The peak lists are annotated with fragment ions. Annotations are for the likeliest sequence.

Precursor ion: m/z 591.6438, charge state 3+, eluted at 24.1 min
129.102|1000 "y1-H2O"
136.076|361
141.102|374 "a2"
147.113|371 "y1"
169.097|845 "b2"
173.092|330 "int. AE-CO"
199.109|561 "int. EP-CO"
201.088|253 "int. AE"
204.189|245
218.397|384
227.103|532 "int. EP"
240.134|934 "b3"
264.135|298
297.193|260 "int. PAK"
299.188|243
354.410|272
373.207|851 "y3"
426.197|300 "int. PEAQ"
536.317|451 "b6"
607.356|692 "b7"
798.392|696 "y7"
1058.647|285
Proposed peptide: APAKPAAPAAEPEAQPEK 90%
Calculated monoisotopic mass: 1771.9105 Da
Mass error: -0.5 ppm
Observed mass: 1771.910 Da
Cleavage: one end was not made by the enzyme
Residues the ladder does not order: A1-P2, K4-A6, P8-E11, P12-Q15, P16-E17

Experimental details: Trypsin shaving of the conidial surface of four Aspergillus species (A. fumigatus, A. fischeri, A. oerlinghausenensis, A. lentulus) in resting and swollen (4 h germinated) conidia. The aim is to find surface proteins unique to A. fumigatus. Three biological replicates per species. Sample details: material: conidial surface peptides (trypsin shaving); medium: potato dextrose agar. Digestion protease: trypsin. Which instrument? Q Exactive HF.